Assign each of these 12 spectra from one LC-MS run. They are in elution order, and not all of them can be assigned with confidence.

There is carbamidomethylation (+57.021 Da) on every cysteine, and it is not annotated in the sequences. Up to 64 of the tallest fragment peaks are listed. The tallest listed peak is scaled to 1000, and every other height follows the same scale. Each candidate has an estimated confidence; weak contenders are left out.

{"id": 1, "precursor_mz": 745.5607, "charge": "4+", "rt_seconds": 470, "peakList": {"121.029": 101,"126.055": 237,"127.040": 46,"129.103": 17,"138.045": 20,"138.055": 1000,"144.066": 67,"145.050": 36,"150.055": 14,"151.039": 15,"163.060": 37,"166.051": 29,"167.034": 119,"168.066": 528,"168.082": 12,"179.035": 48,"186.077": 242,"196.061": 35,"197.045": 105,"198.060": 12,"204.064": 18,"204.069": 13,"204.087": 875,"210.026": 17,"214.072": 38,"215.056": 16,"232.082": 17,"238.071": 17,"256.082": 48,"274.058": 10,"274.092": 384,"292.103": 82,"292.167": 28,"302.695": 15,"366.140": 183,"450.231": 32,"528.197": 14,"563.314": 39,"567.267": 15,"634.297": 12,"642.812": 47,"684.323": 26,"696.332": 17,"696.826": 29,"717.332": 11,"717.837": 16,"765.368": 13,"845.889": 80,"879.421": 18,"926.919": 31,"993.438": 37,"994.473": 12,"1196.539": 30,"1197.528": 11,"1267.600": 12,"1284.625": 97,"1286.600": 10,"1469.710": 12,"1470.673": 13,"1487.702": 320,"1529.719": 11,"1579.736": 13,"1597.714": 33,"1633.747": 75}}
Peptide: YKN(+1694.60)NSDISSTR [0.90]
Mods: an N-glycan of composition HexNAc3Hex4Fuc1NeuAc1 on N3
Formula: C117H191N21O68
Error: +0.1 ppm
Bonds covered: 5 of 10
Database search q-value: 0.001
Species: Homo sapiens
Fragment matches: {"138.06": "ox HexNAc fragment", "204.09": "ox HexNAc", "168.07": "ox HexNAc-2H2O", "274.09": "ox NeuAc-H2O", "1487.70": "Y1+", "186.08": "ox HexNAc-H2O", "366.14": "ox HexHexNAc", "1284.63": "Y0+", "292.10": "ox NeuAc", "845.89": "Y2++", "1633.75": "Y1+Fuc+", "144.07": "ox HexNAc fragment", "642.81": "Y0++", "563.31": "y5+", "450.23": "y4+", "926.92": "Y3++", "292.17": "b2+", "879.42": "y8+", "528.20": "ox Hex2HexNAc", "765.37": "y7+"}

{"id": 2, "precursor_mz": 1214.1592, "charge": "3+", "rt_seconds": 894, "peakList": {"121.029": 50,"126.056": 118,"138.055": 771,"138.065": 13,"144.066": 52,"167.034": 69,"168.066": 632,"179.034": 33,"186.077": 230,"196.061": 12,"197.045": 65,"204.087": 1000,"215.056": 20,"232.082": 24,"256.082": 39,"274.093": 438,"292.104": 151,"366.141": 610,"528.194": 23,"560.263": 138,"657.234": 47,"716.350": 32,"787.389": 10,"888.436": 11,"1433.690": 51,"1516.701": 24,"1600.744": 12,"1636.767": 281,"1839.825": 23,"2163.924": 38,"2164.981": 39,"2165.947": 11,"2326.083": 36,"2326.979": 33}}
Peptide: GTAN(+2204.77)TTTAGVPCQR via the M+2 peak [0.90]
Mods: an N-glycan of composition HexNAc4Hex5NeuAc2 on N4
Formula: C140H232N26O83S
Bonds covered: 4 of 13
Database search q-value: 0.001
Species: Homo sapiens
Fragment matches: {"204.09": "ox HexNAc", "138.06": "ox HexNAc fragment", "168.07": "ox HexNAc-2H2O", "366.14": "ox HexHexNAc", "274.09": "ox NeuAc-H2O", "1636.77": "Y1+", "186.08": "ox HexNAc-H2O", "292.10": "ox NeuAc", "560.26": "y4+", "144.07": "ox HexNAc fragment", "1433.69": "Y0+", "657.23": "ox HexHexNAcNeuAc", "2163.92": "Y4+", "716.35": "y6+", "1839.83": "Y2+", "528.19": "ox Hex2HexNAc", "888.44": "y8+", "787.39": "y7+"}

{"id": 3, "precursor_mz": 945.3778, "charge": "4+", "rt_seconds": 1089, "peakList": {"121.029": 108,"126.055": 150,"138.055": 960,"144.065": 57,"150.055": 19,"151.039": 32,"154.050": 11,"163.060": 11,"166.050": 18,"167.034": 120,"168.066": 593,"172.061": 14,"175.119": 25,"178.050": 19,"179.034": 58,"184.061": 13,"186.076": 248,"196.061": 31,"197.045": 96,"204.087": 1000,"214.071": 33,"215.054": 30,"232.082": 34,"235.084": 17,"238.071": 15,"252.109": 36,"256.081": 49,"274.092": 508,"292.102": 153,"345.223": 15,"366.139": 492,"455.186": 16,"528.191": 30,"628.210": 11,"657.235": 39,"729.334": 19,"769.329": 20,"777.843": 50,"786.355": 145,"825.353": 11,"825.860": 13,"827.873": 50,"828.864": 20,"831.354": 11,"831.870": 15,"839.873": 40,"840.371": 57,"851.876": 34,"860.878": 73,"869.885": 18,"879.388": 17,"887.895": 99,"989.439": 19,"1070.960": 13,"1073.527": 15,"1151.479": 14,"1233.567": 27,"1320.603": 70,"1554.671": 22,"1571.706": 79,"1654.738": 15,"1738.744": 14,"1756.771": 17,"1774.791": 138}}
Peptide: N(+2204.77)HSCEPCQTLAVR via the M+2 peak [0.90]
Mods: an N-glycan of composition HexNAc4Hex5NeuAc2 on N1
Formula: C146H238N28O83S2
Bonds covered: 7 of 12
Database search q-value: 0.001
Species: Homo sapiens
Fragment matches: {"204.09": "ox HexNAc", "138.06": "ox HexNAc fragment", "168.07": "ox HexNAc-2H2O", "274.09": "ox NeuAc-H2O", "366.14": "ox HexHexNAc", "186.08": "ox HexNAc-H2O", "292.10": "ox NeuAc", "786.36": "Y0++", "1774.79": "Y1+", "887.90": "Y1++", "1571.71": "Y0+", "1320.60": "y11+", "144.07": "ox HexNAc fragment", "657.24": "ox HexHexNAcNeuAc", "252.11": "b2+", "528.19": "ox Hex2HexNAc", "1233.57": "y10+", "175.12": "y1+", "989.44": "Y2++", "729.33": "y12++", "235.08": "b2-NH3+", "1073.53": "y9+", "345.22": "y3+", "1151.48": "Y4++", "628.21": "b5+"}

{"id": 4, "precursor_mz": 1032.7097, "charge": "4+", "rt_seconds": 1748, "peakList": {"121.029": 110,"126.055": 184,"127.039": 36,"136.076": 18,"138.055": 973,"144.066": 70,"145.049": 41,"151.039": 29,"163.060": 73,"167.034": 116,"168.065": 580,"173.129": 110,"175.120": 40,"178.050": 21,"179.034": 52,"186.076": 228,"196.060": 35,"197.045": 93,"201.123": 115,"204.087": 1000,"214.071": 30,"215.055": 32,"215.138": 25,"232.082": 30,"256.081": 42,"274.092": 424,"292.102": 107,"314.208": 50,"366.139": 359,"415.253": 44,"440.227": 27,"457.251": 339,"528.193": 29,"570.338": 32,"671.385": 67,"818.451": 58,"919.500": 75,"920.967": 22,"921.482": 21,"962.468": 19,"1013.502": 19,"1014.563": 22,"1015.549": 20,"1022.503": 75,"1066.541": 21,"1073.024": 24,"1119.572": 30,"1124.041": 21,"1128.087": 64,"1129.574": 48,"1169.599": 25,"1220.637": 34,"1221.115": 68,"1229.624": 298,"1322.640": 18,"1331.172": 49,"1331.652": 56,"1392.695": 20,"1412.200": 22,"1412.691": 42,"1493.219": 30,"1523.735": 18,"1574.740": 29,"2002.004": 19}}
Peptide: TVLTPATNHMGN(+1872.65)VTFTIPANR [0.90]
Mods: an N-glycan of composition HexNAc3Hex6NeuAc1 on N12
Formula: C169H275N33O83S
Error: +1.5 ppm
Bonds covered: 10 of 20
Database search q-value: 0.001
Species: Homo sapiens
Fragment matches: {"204.09": "ox HexNAc", "138.06": "ox HexNAc fragment", "168.07": "ox HexNAc-2H2O", "274.09": "ox NeuAc-H2O", "366.14": "ox HexHexNAc", "457.25": "y4+", "1229.62": "Y1++", "186.08": "ox HexNAc-H2O", "201.12": "b2+", "173.13": "a2+", "292.10": "ox NeuAc", "919.50": "y8+", "144.07": "ox HexNAc fragment", "671.39": "y6+", "1128.09": "Y0++", "818.45": "y7+", "314.21": "b3+", "1331.17": "Y2++", "415.25": "b4+", "1412.69": "Y3++ isotope", "175.12": "y1+", "570.34": "y5+", "1493.22": "Y4++", "528.19": "ox Hex2HexNAc", "440.23": "y4-NH3+", "215.14": "LT internal", "920.97": "y17++", "1412.20": "Y3++", "1066.54": "b10+", "962.47": "y18-H2O++"}

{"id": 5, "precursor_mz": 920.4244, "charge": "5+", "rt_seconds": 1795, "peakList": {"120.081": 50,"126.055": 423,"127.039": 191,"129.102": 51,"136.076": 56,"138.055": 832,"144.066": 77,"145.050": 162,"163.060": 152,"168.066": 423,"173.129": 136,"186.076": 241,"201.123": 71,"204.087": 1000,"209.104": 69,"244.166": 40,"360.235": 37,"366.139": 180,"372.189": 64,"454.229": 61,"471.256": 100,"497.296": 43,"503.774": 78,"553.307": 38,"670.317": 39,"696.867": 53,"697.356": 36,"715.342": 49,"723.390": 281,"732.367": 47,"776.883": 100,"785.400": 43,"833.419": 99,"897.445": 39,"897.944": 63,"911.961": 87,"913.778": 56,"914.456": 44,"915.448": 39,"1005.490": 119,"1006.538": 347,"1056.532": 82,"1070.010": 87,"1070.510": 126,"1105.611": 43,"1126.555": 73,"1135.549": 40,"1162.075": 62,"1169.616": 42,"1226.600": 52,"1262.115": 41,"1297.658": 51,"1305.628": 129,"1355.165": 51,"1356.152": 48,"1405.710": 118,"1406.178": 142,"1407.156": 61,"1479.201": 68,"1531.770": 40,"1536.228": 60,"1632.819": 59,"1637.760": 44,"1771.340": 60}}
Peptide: unassigned

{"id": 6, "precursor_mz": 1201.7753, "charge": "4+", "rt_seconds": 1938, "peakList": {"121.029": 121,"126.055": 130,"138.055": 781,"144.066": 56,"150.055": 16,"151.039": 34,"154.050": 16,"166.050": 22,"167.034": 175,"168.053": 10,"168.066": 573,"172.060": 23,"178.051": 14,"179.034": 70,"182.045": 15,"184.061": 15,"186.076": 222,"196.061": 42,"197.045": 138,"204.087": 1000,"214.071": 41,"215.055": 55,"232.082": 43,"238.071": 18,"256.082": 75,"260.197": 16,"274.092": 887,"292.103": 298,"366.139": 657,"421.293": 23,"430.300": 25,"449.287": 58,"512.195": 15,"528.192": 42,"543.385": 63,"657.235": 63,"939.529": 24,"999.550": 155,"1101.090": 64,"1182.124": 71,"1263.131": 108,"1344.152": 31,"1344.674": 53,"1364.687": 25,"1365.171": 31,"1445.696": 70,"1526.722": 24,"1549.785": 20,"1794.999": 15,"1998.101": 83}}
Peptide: VVLHPN(+3007.06)YSQVDIGLIK via the M+2 peak [0.90]
Mods: an N-glycan of composition HexNAc5Hex6Fuc1NeuAc3 on N6
Formula: C198H321N29O106
Bonds covered: 4 of 15
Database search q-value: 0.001
Species: Homo sapiens
Fragment matches: {"204.09": "ox HexNAc", "274.09": "ox NeuAc-H2O", "138.06": "ox HexNAc fragment", "366.14": "ox HexHexNAc", "168.07": "ox HexNAc-2H2O", "292.10": "ox NeuAc", "186.08": "ox HexNAc-H2O", "999.55": "Y1++", "1263.13": "Y4++", "1998.10": "Y1+", "1182.12": "Y3++", "1101.09": "Y2++", "657.24": "ox HexHexNAcNeuAc", "543.39": "y5+", "449.29": "b4+", "144.07": "ox HexNAc fragment", "528.19": "ox Hex2HexNAc", "1344.15": "Y5++", "430.30": "y4+", "421.29": "a4+", "260.20": "y2+", "512.20": "ox HexHexNAcFuc", "1795.00": "Y0+"}

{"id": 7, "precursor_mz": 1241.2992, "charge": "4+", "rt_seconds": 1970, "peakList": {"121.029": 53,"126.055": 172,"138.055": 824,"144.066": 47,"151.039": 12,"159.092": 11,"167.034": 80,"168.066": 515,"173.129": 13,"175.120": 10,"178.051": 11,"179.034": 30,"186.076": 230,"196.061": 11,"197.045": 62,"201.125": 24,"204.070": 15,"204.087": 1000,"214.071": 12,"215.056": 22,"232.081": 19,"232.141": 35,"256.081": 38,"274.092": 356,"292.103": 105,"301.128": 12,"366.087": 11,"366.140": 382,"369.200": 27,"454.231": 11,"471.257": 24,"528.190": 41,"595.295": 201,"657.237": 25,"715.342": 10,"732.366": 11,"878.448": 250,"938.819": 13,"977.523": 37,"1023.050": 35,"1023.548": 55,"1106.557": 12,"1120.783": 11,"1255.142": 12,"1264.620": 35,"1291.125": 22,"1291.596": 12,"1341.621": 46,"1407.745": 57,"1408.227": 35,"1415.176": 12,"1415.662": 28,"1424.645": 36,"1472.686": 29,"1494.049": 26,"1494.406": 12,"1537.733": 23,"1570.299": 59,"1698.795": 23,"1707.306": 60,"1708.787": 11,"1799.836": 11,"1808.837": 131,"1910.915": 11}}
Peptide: SLGNVN(+1548.54)FTVSAEALESQELCGTEVPSVPEHGR [0.90]
Mods: an N-glycan of composition HexNAc3Hex4NeuAc1 on N6
Formula: C203H325N45O96S
Error: +0.5 ppm
Bonds covered: 15 of 31
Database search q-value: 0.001
Species: Homo sapiens
Fragment matches: {"204.09": "ox HexNAc", "138.06": "ox HexNAc fragment", "168.07": "ox HexNAc-2H2O", "366.14": "ox HexHexNAc", "274.09": "ox NeuAc-H2O", "878.45": "y8+", "186.08": "ox HexNAc-H2O", "595.30": "y5+", "1808.84": "Y1++", "292.10": "ox NeuAc", "1707.31": "Y0++", "144.07": "ox HexNAc fragment", "1341.62": "y25++", "528.19": "ox Hex2HexNAc", "977.52": "y9+", "1424.65": "y13+", "232.14": "y2+", "1264.62": "y12+", "369.20": "y3+", "657.24": "ox HexHexNAcNeuAc", "201.13": "b2+", "471.26": "b5+", "1537.73": "y14+", "1291.13": "y24++", "173.13": "a2+", "1415.18": "y26++", "1106.56": "y10+", "454.23": "b5-NH3+", "732.37": "b7+", "175.12": "y1+", "715.34": "b7-NH3+"}

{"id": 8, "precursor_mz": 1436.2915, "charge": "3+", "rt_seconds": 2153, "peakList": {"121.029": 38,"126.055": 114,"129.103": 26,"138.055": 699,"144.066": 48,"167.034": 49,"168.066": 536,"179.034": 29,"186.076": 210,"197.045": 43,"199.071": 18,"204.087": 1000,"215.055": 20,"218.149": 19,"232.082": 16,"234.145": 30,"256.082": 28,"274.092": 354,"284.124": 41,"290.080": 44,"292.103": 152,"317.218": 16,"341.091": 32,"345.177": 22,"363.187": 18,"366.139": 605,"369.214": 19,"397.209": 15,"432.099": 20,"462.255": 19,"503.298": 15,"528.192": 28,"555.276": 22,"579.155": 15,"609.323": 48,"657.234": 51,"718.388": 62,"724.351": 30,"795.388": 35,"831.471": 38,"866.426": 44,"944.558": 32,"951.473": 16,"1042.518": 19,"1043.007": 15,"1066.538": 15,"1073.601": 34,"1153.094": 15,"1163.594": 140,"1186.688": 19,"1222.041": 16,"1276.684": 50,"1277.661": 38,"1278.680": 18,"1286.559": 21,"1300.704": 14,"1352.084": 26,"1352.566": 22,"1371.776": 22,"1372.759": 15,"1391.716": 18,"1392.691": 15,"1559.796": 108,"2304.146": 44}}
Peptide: no peptide assigned

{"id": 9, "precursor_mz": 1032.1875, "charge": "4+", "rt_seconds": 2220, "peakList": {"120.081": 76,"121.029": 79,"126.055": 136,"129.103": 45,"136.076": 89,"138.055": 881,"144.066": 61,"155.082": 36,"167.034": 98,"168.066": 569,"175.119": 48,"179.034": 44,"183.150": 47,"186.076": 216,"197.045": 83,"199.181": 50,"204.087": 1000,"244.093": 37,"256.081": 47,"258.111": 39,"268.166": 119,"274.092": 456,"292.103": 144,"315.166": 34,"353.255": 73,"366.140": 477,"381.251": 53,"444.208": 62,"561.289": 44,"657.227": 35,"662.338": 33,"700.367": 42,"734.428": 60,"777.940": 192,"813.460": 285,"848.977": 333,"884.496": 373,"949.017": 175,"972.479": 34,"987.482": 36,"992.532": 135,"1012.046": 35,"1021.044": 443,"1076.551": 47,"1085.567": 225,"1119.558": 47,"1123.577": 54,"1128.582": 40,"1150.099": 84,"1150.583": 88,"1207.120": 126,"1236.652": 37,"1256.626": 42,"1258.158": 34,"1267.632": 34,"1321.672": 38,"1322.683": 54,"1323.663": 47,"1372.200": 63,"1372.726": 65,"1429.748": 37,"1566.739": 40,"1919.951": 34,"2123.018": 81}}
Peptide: no peptide assigned

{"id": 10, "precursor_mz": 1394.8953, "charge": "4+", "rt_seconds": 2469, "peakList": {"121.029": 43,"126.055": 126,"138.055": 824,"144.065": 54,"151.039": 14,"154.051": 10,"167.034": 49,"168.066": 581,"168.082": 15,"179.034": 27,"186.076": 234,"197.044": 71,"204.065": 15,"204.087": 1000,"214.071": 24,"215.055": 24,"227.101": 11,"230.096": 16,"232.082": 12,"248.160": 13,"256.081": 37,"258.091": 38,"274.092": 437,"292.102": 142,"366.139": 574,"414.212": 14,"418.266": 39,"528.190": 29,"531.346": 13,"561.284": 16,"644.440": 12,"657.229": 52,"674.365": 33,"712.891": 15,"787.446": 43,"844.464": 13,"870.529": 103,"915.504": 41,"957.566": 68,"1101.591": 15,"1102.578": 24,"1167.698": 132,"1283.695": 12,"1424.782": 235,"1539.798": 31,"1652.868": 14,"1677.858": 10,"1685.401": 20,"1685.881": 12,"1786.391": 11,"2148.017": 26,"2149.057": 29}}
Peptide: no reliable match

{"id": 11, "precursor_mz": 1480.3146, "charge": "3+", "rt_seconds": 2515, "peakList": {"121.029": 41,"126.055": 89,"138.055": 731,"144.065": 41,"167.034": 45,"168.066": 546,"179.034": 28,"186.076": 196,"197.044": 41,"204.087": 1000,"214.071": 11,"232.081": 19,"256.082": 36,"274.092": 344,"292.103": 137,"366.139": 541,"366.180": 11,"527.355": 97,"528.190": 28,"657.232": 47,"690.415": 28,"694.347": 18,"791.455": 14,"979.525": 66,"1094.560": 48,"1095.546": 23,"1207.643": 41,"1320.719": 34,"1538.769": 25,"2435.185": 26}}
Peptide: unidentified

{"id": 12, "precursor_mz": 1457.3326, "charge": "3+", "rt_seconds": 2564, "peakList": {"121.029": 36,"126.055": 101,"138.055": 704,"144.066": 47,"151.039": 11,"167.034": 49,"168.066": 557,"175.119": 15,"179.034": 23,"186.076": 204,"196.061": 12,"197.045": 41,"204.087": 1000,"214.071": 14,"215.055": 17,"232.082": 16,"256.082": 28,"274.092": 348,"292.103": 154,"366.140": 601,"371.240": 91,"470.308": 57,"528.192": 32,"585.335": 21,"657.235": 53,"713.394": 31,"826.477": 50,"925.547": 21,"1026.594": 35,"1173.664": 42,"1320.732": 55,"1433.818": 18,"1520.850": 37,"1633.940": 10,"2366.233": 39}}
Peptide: unknown

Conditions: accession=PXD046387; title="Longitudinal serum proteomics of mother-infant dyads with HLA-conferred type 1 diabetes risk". Sample organism: Homo sapiens. The protease used was trypsin. MS instrument: Q Exactive HF | fragmentation: HCD.